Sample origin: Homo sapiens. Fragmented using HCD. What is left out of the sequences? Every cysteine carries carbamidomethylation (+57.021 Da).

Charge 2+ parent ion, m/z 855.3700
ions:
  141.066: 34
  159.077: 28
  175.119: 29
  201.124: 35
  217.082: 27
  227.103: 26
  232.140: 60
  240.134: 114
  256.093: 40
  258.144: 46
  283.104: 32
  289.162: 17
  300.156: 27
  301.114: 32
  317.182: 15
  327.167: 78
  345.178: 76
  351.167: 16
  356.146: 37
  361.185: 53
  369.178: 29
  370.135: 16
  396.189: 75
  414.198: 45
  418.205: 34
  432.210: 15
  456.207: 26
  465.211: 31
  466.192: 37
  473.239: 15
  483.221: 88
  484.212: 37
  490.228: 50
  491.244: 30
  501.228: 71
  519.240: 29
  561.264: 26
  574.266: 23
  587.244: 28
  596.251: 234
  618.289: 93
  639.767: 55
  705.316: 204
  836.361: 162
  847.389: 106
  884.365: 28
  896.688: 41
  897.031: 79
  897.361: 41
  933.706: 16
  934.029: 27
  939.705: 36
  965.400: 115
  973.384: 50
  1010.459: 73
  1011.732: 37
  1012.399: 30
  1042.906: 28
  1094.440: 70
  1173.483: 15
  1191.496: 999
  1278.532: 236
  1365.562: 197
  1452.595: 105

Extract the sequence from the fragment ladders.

With a charge of 2+, the precursor at m/z 855.3700 amounts to 1708.725 Da as a neutral molecule.

y ladder, read from the C-terminal end, beginning with water plus a proton (19.018):
y1 175.119: +156.101 = R
y2 232.140: +57.021 = G
y3 361.185: +129.045 = E
y4 490.228: +129.043 = E
y5 561.264: +71.036 = A
y6 618.289: +57.025 = G
y7 705.316: +87.027 = S
y8 836.361: +131.045 = M
y9 965.400: +129.039 = E
y10 1094.440: +129.040 = E
y11 1191.496: +97.056 = P
y12 1278.532: +87.036 = S
y13 1365.562: +87.030 = S
y14 1452.595: +87.033 = S
Step from the final y ion to the whole peptide (MH+): 257.14 = a gap that could be E + K, or R + T

In the b series, reading runs from the N-terminus and begins at a proton (1.007):
b ion 258.144: +257.137 = a gap that could be E + K, or R + T
b ion 345.178: +87.034 = S
b ion 432.210: +87.032 = S
b ion 519.240: +87.030 = S

These steps get as far as [257.137 Da]SSSPEEMSGAEEGR, leaving the gaps open.

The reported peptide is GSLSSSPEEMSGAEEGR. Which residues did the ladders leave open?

257.137 = GSL (calculated 257.138)
Peptide mass: 1708.721 Da (calculated).

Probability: 0.99
Assigned peaks: 175.119: y1, 232.140: y2, 361.185: y3, 490.228: y4, 561.264: y5, 618.289: y6, 705.316: y7, 836.361: y8, 965.400: y9, 1094.440: y10, 1191.496: y11, 596.251: y11^2, 1278.532: y12, 639.767: y12^2, 1365.562: y13, 1452.595: y14, 258.144: b3, 345.178: b4, 432.210: b5, 519.240: b6, 1173.483: y11-H2O, 587.244: y11-H2O^2, 240.134: b3-H2O, 327.167: b4-H2O, 414.198: b5-H2O, 501.228: b6-H2O, 317.182: a4, 491.244: a6, 201.124: internal-SL, 227.103: internal-PE, 356.146: internal-PEE